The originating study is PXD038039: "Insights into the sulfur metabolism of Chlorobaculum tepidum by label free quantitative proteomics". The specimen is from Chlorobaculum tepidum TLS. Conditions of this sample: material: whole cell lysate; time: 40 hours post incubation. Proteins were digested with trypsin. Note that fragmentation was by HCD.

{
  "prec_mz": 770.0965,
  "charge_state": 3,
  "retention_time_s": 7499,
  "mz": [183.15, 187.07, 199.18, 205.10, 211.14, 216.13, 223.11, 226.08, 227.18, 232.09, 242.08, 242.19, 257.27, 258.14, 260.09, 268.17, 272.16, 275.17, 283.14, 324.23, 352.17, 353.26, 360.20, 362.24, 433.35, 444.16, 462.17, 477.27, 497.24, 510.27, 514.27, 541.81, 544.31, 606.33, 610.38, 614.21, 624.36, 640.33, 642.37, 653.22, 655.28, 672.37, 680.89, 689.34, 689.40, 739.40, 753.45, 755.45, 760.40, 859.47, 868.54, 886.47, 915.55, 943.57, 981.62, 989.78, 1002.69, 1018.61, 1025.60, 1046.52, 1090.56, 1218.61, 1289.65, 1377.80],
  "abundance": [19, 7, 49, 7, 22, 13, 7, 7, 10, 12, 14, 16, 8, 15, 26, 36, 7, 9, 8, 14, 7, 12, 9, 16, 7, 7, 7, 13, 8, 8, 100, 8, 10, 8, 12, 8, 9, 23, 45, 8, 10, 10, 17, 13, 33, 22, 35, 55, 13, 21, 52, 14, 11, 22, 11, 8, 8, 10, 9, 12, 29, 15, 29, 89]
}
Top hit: DGSYGPLLKPGQNILLKPQNR
Chance of being right: 0.90
Chemical formula: C103H170N30O30; Calculated mass: 2307.2699 Da; Mass error: -1.0 ppm; Share of listed intensity explained: 60%; Protein match: Carotenoid isomerase, putative (CT0649, Q8KEN7); Neutral mass: 2307.268 Da
Fragment matches:
* 183.15 = int PL-CO
* 199.18 = int LL-CO
* 211.14 = int PL
* 227.18 = int LL
* 232.09 = a3
* 242.08 = b3-H2O
* 242.19 = int LK
* 260.09 = b3
* 268.17 = int GPL
* 283.14 = int PGQ
* 324.23 = int PLL
* 462.17 = b5-H2O
* 497.24 = y4-NH3
* 510.27 = int PGQNI
* 514.27 = y4
* 642.37 = y5
* 680.89 = y12-NH3 2+
* 689.40 = y12 2+
* 753.45 = y13 2+
* 755.45 = y6
* 868.54 = y7
* 943.57 = y17 2+
* 981.62 = y8
* 1377.80 = y12